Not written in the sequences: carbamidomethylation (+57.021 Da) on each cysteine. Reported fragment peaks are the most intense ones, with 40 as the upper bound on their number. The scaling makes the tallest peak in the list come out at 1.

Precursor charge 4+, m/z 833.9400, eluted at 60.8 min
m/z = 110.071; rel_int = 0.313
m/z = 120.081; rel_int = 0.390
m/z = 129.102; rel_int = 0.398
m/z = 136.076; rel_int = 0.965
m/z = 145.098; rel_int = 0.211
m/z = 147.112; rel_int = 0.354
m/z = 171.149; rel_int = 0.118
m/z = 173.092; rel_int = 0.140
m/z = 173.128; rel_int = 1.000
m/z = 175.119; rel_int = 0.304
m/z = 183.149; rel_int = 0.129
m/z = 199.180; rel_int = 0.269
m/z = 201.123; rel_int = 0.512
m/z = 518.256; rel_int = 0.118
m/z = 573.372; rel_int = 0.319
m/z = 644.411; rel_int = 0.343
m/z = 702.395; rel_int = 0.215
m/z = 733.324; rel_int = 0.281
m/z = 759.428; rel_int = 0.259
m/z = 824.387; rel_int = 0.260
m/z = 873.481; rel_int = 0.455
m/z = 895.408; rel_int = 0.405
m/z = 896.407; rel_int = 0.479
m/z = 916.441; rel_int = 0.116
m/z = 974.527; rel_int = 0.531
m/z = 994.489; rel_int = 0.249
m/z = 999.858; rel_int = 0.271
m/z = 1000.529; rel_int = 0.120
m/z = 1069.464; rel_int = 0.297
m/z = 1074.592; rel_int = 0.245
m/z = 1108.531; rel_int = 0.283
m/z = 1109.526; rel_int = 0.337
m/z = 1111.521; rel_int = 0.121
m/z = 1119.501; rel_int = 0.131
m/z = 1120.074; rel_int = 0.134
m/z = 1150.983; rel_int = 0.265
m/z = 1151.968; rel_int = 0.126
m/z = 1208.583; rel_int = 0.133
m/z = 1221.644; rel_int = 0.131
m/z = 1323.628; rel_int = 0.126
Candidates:
1. TAYGPNGMNKMVINHLEKLFVTNDAATILR picked at isotope +1: weak, 55%
Interpreted peaks:
m/z = 110.071; rel_int = 0.313; label = imm H
m/z = 120.081; rel_int = 0.390; label = imm F
m/z = 129.102; rel_int = 0.398; label = ?
m/z = 136.076; rel_int = 0.965; label = imm Y
m/z = 145.098; rel_int = 0.211; label = a2
m/z = 147.112; rel_int = 0.354; label = ?
m/z = 171.149; rel_int = 0.118; label = ?
m/z = 173.092; rel_int = 0.140; label = b2
m/z = 173.128; rel_int = 1.000; label = ?
m/z = 175.119; rel_int = 0.304; label = y1
m/z = 183.149; rel_int = 0.129; label = ?
m/z = 199.180; rel_int = 0.269; label = ?
m/z = 201.123; rel_int = 0.512; label = ?
m/z = 518.256; rel_int = 0.118; label = ?
m/z = 573.372; rel_int = 0.319; label = y5
m/z = 644.411; rel_int = 0.343; label = y6
m/z = 702.395; rel_int = 0.215; label = ?
m/z = 733.324; rel_int = 0.281; label = ?
m/z = 759.428; rel_int = 0.259; label = ?
m/z = 824.387; rel_int = 0.260; label = ?
m/z = 873.481; rel_int = 0.455; label = y8
m/z = 895.408; rel_int = 0.405; label = ?
m/z = 896.407; rel_int = 0.479; label = ?
m/z = 916.441; rel_int = 0.116; label = ?
m/z = 974.527; rel_int = 0.531; label = y9
m/z = 994.489; rel_int = 0.249; label = ?
m/z = 999.858; rel_int = 0.271; label = ?
m/z = 1000.529; rel_int = 0.120; label = ?
m/z = 1069.464; rel_int = 0.297; label = ?
m/z = 1074.592; rel_int = 0.245; label = ?
m/z = 1108.531; rel_int = 0.283; label = ?
m/z = 1109.526; rel_int = 0.337; label = ?
m/z = 1111.521; rel_int = 0.121; label = ?
m/z = 1119.501; rel_int = 0.131; label = ?
m/z = 1120.074; rel_int = 0.134; label = ?
m/z = 1150.983; rel_int = 0.265; label = ?
m/z = 1151.968; rel_int = 0.126; label = ?
m/z = 1208.583; rel_int = 0.133; label = ?
m/z = 1221.644; rel_int = 0.131; label = ?
m/z = 1323.628; rel_int = 0.126; label = ?

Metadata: The material is from Homo sapiens. Proteolytic enzyme: trypsin. Fragmentation by HCD.